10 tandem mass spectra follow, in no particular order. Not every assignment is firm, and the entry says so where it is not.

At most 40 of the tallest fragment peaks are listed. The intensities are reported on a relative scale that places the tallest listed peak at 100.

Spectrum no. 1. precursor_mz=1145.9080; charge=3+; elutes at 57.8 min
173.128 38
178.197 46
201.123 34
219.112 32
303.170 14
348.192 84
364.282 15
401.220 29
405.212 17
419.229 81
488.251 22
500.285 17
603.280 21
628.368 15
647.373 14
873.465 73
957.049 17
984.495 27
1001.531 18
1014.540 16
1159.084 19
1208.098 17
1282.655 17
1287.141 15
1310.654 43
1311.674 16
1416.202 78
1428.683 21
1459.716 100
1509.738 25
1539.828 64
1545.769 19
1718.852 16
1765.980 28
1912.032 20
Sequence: unassigned
Observed mass: 3434.702 Da

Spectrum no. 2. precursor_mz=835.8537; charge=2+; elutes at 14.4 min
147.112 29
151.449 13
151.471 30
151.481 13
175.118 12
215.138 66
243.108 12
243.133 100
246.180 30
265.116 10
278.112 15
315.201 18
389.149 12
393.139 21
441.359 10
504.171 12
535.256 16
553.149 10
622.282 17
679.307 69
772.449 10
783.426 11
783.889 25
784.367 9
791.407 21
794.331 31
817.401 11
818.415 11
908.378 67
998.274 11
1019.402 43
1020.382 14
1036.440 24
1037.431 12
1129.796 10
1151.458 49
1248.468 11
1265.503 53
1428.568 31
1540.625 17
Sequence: no peptide assigned
Observed mass: 1669.693 Da

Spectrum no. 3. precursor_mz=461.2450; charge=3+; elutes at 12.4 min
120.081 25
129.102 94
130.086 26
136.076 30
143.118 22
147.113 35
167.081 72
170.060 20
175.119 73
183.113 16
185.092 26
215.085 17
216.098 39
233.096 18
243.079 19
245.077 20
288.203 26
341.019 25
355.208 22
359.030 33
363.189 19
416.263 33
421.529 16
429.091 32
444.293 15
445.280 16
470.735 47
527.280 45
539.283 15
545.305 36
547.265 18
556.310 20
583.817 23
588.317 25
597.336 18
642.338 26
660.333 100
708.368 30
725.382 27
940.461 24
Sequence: SQLLGSAHE(+57.02)VQR
Est. probability: 0.65
Other contenders: SQLLGSAH(+57.02)EVQR [0.10]
The peaks do not settle the modification site.
Observed mass: 1380.713 Da
Peak assignments under the best match: 175.12 [y_1], 216.10 [b_2], 363.19 [y_5++], 470.74 [y_8++], 527.28 [y_9++], 583.82 [y_10++], 588.32 [y_4], 725.38 [y_5], 940.46 [y_8]

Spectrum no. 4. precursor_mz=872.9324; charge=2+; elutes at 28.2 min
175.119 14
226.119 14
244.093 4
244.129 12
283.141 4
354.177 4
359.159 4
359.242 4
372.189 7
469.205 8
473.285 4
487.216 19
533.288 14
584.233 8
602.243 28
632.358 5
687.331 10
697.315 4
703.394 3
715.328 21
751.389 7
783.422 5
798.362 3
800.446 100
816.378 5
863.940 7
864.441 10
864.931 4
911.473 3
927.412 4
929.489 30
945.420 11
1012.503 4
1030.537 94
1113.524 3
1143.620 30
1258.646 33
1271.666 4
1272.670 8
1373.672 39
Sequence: AGDKDDITEPAVC(+71.04)ALR
Est. probability: 0.75
Observed mass: 1743.850 Da
Peak assignments: 175.12 [y_1], 244.09 [b_3], 244.13 [internal DK], 354.18 [b_4-H2O], 359.16 [internal DKD], 359.24 [y_3], 372.19 [b_4], 469.21 [b_5-H2O], 487.22 [b_5], 533.29 [y_4], 584.23 [b_6-H2O], 602.24 [b_6], 632.36 [y_5], 687.33 [a_7], 697.32 [b_7-H2O], 703.39 [y_6], 715.33 [b_7], 751.39 [y_13++], 783.42 [y_7-NH3], 798.36 [b_8-H2O], 800.45 [y_7], 816.38 [b_8], 911.47 [y_8-H2O], 927.41 [b_9-H2O], 929.49 [y_8], 945.42 [b_9], 1030.54 [y_9], 1143.62 [y_10], 1258.65 [y_11], 1373.67 [y_12]

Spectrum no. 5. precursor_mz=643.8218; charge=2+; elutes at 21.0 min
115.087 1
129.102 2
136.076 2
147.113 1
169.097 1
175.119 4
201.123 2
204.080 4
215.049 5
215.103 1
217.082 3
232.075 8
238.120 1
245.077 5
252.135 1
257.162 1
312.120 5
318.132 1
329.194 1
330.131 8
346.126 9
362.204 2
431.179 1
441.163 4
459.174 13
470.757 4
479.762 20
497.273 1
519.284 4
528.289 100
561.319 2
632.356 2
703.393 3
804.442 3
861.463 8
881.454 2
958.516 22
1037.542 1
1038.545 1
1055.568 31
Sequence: AC(+57.02)PPGTAAC(+71.04)LVR
Est. probability: 0.70
Observed mass: 1285.629 Da
Peak assignments: 175.12 [y_1], 204.08 [a_2], 232.08 [b_2], 252.14 [internal PPG], 257.16 [y_2-NH3], 470.76 [y_9-H2O++], 479.76 [y_9++], 519.28 [y_10-H2O++], 528.29 [y_10++], 561.32 [y_4], 632.36 [y_5], 703.39 [y_6], 804.44 [y_7], 861.46 [y_8], 958.52 [y_9], 1038.55 [y_10-NH3], 1055.57 [y_10]

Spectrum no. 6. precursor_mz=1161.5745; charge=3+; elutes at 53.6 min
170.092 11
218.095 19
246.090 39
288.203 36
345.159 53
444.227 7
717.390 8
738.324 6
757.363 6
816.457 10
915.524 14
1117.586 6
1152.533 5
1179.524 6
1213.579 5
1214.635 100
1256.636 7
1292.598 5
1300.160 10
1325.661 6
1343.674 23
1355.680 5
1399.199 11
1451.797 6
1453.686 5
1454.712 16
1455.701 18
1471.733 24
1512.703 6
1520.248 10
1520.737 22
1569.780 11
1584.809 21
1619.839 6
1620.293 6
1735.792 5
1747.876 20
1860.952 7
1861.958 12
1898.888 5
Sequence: NMVVNQAQSC(+71.04)PEHIIYIQEPSDVVNSLDLR
Est. probability: 0.65
Observed mass: 3481.702 Da
Peak assignments: 218.10 [a_2], 246.09 [b_2], 288.20 [y_2], 345.16 [b_3], 444.23 [b_4], 717.39 [y_6], 757.36 [b_7], 816.46 [y_7], 915.52 [y_8], 1117.59 [y_10], 1214.64 [y_11], 1325.66 [y_12-H2O], 1343.67 [y_12], 1399.20 [y_24++], 1454.71 [y_13-NH3], 1471.73 [y_13], 1520.25 [y_26++], 1520.74 [y_26++ M+1], 1569.78 [y_27++], 1584.81 [y_14], 1747.88 [y_15], 1860.95 [y_16], 1861.96 [y_16 M+1], 1898.89 [b_16]

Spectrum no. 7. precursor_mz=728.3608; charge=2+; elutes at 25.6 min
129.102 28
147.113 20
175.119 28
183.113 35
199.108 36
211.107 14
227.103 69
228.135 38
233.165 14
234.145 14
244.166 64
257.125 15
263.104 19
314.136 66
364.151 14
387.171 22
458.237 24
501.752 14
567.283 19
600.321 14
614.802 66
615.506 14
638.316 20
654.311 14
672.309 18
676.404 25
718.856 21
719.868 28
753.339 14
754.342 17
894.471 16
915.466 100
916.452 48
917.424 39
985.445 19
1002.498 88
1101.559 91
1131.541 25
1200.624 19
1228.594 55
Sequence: INPESPADTC(+71.04)IPK
Est. probability: 0.70
Observed mass: 1454.707 Da
Peak assignments: 129.10 [y_1-H2O], 147.11 [y_1], 199.11 [internal PE-CO], 211.11 [b_2-NH3], 227.10 [internal PE], 228.14 [b_2], 244.17 [y_2], 314.14 [internal PES], 458.24 [y_8++], 501.75 [y_9++], 614.80 [y_11++], 638.32 [b_6], 672.31 [internal PADTC(+71.04)I], 915.47 [y_8], 1002.50 [y_9], 1131.54 [y_10], 1228.59 [y_11]

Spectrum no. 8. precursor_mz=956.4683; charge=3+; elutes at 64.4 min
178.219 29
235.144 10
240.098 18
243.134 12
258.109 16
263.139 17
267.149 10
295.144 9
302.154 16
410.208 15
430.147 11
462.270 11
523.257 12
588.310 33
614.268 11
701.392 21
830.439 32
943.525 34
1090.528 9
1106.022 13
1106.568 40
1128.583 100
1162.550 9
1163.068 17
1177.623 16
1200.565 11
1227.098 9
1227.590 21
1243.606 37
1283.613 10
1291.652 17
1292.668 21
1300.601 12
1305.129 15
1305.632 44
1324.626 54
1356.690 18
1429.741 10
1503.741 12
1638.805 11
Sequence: EQPLDEEMKEAFQNAYLELGGLGER as its M+1 isotope
Est. probability: 0.90
Mods: none; Calculated monoisotopic mass: 2865.3491 Da; Share of listed intensity explained: 35%; Cleavages seen: 8 of 24; Observed mass: 2866.383 Da (M+1 peak)
Peak assignments: 240.10 [b_2-H2O], 258.11 [b_2], 588.31 [y_6], 701.39 [y_7], 830.44 [y_8], 943.53 [y_9], 1106.57 [y_10], 1177.62 [y_11], 1291.65 [y_12], 1305.13 [y_23++], 1305.63 [y_23++ M+1]

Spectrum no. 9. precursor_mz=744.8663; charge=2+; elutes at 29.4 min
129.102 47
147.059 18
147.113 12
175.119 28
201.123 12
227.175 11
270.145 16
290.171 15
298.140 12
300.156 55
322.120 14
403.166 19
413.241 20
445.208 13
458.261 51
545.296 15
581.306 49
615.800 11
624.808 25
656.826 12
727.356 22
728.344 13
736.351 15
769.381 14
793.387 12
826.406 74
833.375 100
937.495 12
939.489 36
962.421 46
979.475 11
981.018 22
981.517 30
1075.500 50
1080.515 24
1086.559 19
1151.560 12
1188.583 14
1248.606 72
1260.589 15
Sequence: VEC(+71.04)FIGSTPPPDR
Est. probability: 0.30
Observed mass: 1487.718 Da
Peak assignments: 175.12 [y_1], 201.12 [a_2], 403.17 [b_3], 581.31 [y_5], 736.35 [p-NH3++], 769.38 [y_7], 826.41 [y_8], 939.49 [y_9], 1086.56 [y_10]

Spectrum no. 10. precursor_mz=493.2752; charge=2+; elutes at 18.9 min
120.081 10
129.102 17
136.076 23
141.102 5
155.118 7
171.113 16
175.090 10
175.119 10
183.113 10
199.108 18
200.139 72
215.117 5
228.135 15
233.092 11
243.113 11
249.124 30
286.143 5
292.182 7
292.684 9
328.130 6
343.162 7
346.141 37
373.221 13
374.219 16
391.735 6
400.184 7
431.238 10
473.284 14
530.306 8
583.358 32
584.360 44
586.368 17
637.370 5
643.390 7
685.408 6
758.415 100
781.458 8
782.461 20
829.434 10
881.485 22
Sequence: NID(+57.02)LVAQR
Est. probability: 0.75
Observed mass: 984.536 Da
Peak assignments: 175.12 [y_1], 200.14 [a_2], 228.14 [b_2], 374.22 [y_3], 400.18 [b_3], 473.28 [y_4], 586.37 [y_5], 758.42 [y_6]

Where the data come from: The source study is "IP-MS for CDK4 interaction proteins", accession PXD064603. The sample was prepared from Homo sapiens. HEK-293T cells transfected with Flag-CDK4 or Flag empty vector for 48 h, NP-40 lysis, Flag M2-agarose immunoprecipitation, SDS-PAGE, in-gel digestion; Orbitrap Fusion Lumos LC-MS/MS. Conditions of this sample: strain: HEK-293T; material: cells; genotype: Flag empty vector; treatment: anti-Flag immunoprecipitation; time: 48 h after transfection; extract: Flag M2-agarose pull-down, SDS-PAGE. The protease used was trypsin. The instrument was Orbitrap Fusion Lumos, and the fragmentation method was HCD.